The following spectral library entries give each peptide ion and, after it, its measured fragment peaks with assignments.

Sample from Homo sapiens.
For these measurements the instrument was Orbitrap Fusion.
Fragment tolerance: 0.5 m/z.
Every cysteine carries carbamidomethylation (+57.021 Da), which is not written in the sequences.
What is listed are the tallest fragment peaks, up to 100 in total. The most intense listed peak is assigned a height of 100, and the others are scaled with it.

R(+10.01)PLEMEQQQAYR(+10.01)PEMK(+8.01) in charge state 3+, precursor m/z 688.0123
picco 167.1: 15,
picco 185.1: 23,
picco 212.1: 8,
picco 227.1: 14,
picco 239.1: 8,
picco 240.1: 29,
picco 256.1: 16,
picco 257.1: 21,
picco 258.1: 10,
picco 264.2: 11 b2,
picco 268.1: 9 y2-18,
picco 286.2: 44 y2,
picco 318.2: 20,
picco 319.2: 10,
picco 351.1: 10,
picco 369.3: 13,
picco 370.2: 9,
picco 377.2: 16 b3,
picco 383.5: 15,
picco 384.3: 9,
picco 391.2: 9,
picco 392.4: 9,
picco 447.8: 12,
picco 456.4: 13,
picco 478.2: 8,
picco 503.3: 13,
picco 505.4: 8,
picco 506.3: 61 b4,
picco 507.3: 19 b4 isotope,
picco 511.5: 12,
picco 512.3: 40 y4,
picco 576.3: 10,
picco 609.4: 11 a5,
picco 619.5: 9,
picco 631.6: 8,
picco 637.3: 60 b5,
picco 638.3: 18 b5 isotope,
picco 639.4: 8,
picco 640.4: 10,
picco 670.5: 15,
picco 676.5: 8,
picco 678.4: 19 y5,
picco 682.6: 33,
picco 738.4: 26 a6,
picco 739.4: 14,
picco 748.3: 8 b6-18,
picco 765.5: 10,
picco 766.4: 100 b6,
picco 767.4: 46 b6 isotope,
picco 768.2: 12,
picco 775.7: 14,
picco 776.4: 24,
picco 783.4: 10,
picco 823.4: 17 y6-18,
picco 824.5: 17 b13^2 or y6-17,
picco 840.4: 8,
picco 841.4: 51 y6,
picco 842.4: 15 y6 isotope,
picco 844.4: 9,
picco 845.4: 8,
picco 858.1: 14,
picco 865.7: 10,
picco 866.5: 39,
picco 867.5: 12,
picco 871.7: 11,
picco 874.8: 30,
picco 875.6: 41,
picco 876.4: 12,
picco 880.2: 35 b14-18^2,
picco 881.0: 17,
picco 888.8: 57 b14^2,
picco 889.5: 78,
picco 894.4: 56 b7,
picco 895.4: 31 b7 isotope,
picco 896.5: 8,
picco 904.4: 8,
picco 911.4: 14,
picco 912.4: 79 y7,
picco 913.4: 30 y7 isotope,
picco 914.3: 8,
picco 932.1: 13,
picco 940.5: 27,
picco 941.4: 11,
picco 954.6: 22 b15^2,
picco 955.5: 13,
picco 963.6: 21,
picco 994.5: 18,
picco 995.5: 10,
picco 1005.4: 9,
picco 1022.5: 37 b8,
picco 1023.4: 35,
picco 1024.5: 14,
picco 1040.5: 58 y8,
picco 1041.5: 27 y8 isotope,
picco 1133.5: 9,
picco 1150.5: 9 b9,
picco 1151.5: 20,
picco 1152.5: 9,
picco 1168.6: 25 y9,
picco 1169.5: 12 y9 isotope
Match confidence: almost certain, 99%

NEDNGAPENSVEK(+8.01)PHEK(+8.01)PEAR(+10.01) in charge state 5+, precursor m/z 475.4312
picco 159.1: 18,
picco 167.0: 20,
picco 185.1: 48 y1,
picco 195.1: 28,
picco 199.1: 81,
picco 209.1: 23,
picco 213.1: 17,
picco 226.1: 27 b2-18,
picco 227.1: 67,
picco 228.1: 18,
picco 230.1: 30,
picco 235.1: 30,
picco 241.3: 32,
picco 244.1: 38 b2,
picco 248.1: 42,
picco 256.1: 70 y2,
picco 266.1: 31,
picco 284.2: 19,
picco 295.3: 16,
picco 313.1: 22,
picco 328.1: 21,
picco 337.1: 24,
picco 341.1: 37 b3-18,
picco 359.1: 17 b3,
picco 384.3: 19,
picco 385.2: 19 y3,
picco 395.3: 18,
picco 398.1: 16,
picco 410.2: 30,
picco 413.3: 24,
picco 414.2: 17,
picco 426.0: 28,
picco 428.2: 19,
picco 430.3: 16,
picco 432.2: 19,
picco 439.3: 17,
picco 442.6: 56,
picco 443.9: 61,
picco 444.7: 16,
picco 451.2: 27,
picco 458.3: 23,
picco 460.3: 32,
picco 463.3: 24,
picco 465.4: 20,
picco 466.3: 26,
picco 470.0: 25,
picco 472.1: 18,
picco 478.2: 40,
picco 482.2: 100 y4,
picco 483.3: 25 y4 isotope,
picco 491.4: 95 y8^2,
picco 492.6: 25,
picco 496.2: 38,
picco 499.3: 15,
picco 500.3: 23,
picco 501.4: 19,
picco 502.9: 16,
picco 508.6: 18,
picco 509.3: 41,
picco 510.4: 26,
picco 513.2: 38,
picco 514.2: 22,
picco 530.2: 93 b5,
picco 531.3: 52,
picco 532.3: 21,
picco 549.2: 27,
picco 550.4: 17,
picco 553.4: 31,
picco 559.4: 42 y14^3 or y9^2,
picco 579.5: 19,
picco 580.1: 24,
picco 583.4: 27,
picco 585.5: 40,
picco 586.3: 22,
picco 589.1: 27,
picco 591.6: 69,
picco 592.4: 24,
picco 609.9: 21,
picco 614.8: 22,
picco 618.4: 57 y5,
picco 623.6: 35,
picco 624.5: 32,
picco 632.6: 22,
picco 646.6: 18,
picco 673.5: 25 y11^2,
picco 707.7: 19,
picco 714.3: 16,
picco 717.0: 43 y12^2,
picco 747.5: 40 y6,
picco 748.4: 16 y6 isotope,
picco 759.4: 23,
picco 765.4: 28,
picco 774.1: 70 y13^2,
picco 775.0: 18,
picco 829.6: 23,
picco 838.6: 50 y14^2,
picco 839.5: 18,
picco 884.4: 23 y7,
picco 981.5: 93 y8,
picco 982.5: 43 y8 isotope
Match confidence: almost certain, 99%